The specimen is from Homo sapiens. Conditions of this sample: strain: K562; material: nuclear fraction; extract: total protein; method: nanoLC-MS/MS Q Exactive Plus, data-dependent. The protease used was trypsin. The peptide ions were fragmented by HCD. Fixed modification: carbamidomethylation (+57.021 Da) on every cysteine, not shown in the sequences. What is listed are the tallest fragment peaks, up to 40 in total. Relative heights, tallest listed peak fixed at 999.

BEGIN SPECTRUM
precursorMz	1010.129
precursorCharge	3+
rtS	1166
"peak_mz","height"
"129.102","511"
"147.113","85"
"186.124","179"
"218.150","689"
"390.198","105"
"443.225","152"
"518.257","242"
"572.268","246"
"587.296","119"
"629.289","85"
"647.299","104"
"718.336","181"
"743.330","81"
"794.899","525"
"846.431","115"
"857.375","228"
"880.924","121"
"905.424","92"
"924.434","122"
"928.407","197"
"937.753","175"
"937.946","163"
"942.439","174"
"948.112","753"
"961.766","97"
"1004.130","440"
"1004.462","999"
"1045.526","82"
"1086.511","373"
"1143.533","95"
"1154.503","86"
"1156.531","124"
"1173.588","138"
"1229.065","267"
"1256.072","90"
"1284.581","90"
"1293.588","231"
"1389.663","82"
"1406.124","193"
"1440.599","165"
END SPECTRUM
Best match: ADAGKEGNNPAENGDAKTDQAQKAEGAGDAK (high)
PTMs: none
Elemental formula: C120H194N40O52
Explained intensity: 93%
Backbone bonds with an ion: 21 of 30
From protein: Non-histone chromosomal protein HMG-17 (HMGN2, P05204)
Location: 60-90
Order not fixed by the main ion series: A1-D2, G4-K5, P10-E12, G14-D15, A16-K17, T18-D19, A21-Q22, G28-D29
Fragment ions: 147.113 -> y1, 218.150 -> y2, 390.198 -> y4, 518.257 -> y6, 647.299 -> y7, 718.336 -> y8, 846.431 -> y9, 1045.526 -> y11, 1173.588 -> y12, 587.296 -> y12(2+), 1389.663 -> y14, 794.899 -> y16(2+), 880.924 -> y18(2+), 937.946 -> y19(2+), 1086.511 -> y22(2+), 1143.533 -> y23(2+), 1229.065 -> y25(2+), 1293.588 -> y26(2+), 924.434 -> y28(3+), 948.112 -> y29(3+), 443.225 -> b5, 572.268 -> b6, 629.289 -> b7, 743.330 -> b8, 857.375 -> b9, 1154.503 -> b12, 1440.599 -> b15, 928.407 -> b19(2+), 1256.072 -> b25(2+), 1284.581 -> b26(2+), 1406.124 -> b29(2+), 129.102 -> y1-H2O, 1004.130 -> precursor-H2O(3+), 1004.462 -> precursor-NH3(3+), 186.124 -> int GK